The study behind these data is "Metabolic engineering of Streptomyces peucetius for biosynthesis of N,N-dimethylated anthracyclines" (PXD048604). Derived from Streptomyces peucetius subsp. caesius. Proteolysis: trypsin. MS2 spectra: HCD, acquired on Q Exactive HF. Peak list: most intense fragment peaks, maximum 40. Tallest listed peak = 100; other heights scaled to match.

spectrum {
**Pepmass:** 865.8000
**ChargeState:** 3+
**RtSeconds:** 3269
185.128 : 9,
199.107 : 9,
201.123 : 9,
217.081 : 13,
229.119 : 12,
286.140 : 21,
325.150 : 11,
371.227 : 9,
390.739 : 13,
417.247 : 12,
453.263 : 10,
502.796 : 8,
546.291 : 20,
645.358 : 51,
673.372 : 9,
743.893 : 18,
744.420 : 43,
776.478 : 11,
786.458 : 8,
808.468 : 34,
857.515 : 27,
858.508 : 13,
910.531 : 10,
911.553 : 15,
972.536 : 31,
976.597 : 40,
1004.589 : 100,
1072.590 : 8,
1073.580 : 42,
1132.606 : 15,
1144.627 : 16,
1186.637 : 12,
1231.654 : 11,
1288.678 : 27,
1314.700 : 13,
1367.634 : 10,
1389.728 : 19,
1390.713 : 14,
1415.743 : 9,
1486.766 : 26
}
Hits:
* [Carbamidomethyl]-LDGIAMRVPVPTGSATDLVVELER (confidence 35%)
* LDGIAM[Carbamidomethyl]RVPVPTGSATDLVVELER (confidence 20%)
Positional isomers that this scan does not fully resolve.
Peak assignments for the first candidate: 185.128 [internal IA], 199.107 [internal PT], 201.123 [internal DL-CO], 217.081 [internal TD], 229.119 [internal DL], 286.140 [b2+], 325.150 [b3-H2O+], 417.247 [y3+], 546.291 [y4+], 645.358 [y5+], 743.893 [y14++], 744.420 [y6+], 857.515 [y7+], 972.536 [y8+], 1073.580 [y9+], 1144.627 [y10+], 1231.654 [y11+], 1288.678 [y12+], 1389.728 [y13+], 1486.766 [y14+]